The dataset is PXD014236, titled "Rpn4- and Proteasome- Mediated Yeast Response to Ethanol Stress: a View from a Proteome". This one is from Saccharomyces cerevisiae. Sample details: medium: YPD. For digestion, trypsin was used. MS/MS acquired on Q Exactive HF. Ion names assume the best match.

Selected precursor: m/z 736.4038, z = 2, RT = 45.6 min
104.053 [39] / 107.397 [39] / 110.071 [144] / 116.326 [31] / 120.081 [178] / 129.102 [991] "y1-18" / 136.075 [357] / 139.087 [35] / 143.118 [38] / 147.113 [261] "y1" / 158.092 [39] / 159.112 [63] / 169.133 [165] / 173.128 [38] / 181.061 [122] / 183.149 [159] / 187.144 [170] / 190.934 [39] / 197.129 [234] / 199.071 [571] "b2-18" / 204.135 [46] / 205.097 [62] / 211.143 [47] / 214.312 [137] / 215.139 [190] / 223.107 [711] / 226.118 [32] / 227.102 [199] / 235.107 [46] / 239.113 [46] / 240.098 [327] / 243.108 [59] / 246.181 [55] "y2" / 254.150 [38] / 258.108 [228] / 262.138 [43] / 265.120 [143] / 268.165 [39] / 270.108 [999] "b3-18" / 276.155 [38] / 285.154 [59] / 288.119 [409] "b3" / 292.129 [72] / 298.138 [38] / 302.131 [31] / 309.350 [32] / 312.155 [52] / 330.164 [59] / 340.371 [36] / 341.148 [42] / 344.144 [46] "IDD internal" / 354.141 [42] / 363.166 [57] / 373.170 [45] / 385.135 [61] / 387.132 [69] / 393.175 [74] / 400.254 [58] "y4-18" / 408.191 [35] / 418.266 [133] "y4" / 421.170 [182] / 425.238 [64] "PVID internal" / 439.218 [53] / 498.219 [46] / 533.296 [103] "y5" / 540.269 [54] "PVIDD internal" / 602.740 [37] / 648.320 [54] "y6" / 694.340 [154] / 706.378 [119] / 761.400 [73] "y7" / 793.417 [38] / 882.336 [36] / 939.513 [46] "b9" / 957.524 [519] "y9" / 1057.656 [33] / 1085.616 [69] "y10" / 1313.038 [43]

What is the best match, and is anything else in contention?
DTAVKPVIDDATVK (near certain)

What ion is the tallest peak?
The ion observed at m/z 270.108 is b3-18. It represents the first 3 residues (DTA), charge 1+ after loss of water.

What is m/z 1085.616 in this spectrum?
You are looking at y10 at m/z 1085.616, which corresponds to the last 10 residues (KPVIDDATVK), charge 1+.